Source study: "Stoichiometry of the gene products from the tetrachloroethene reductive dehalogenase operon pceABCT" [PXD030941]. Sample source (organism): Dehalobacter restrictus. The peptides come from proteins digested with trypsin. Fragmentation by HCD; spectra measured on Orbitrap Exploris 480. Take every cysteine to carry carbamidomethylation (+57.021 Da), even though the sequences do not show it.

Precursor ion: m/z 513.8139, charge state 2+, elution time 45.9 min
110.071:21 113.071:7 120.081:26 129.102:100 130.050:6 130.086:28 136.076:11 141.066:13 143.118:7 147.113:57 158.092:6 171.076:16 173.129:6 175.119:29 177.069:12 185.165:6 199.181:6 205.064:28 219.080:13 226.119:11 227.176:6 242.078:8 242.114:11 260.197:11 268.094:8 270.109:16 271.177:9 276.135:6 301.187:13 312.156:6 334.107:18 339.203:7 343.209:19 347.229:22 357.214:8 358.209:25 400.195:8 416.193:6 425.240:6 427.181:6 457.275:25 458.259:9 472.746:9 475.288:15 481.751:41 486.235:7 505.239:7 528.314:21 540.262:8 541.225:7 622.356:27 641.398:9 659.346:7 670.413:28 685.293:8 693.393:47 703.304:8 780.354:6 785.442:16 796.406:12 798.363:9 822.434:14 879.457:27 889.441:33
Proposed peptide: IKDPDVLVK, very high
Modifications: none
Calculated monoisotopic mass: 1025.6121 Da
Share of listed intensity explained: 26%
Backbone bonds with an ion: 4 of 8
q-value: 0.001
Protein match: Elongation factor Ts (tsf, A0A857DHD2)
Protein positions: 164-172
Observed mass: 1025.613 Da
Marked peaks: 147.113 [y1 +K], 670.413 [y6], 785.442 [y7 +D], 457.275 [y8(2+) +K], 357.214 [b3 +IKD], 129.102 [y1-18], 130.086 [y1-17], 339.203 [b3-18]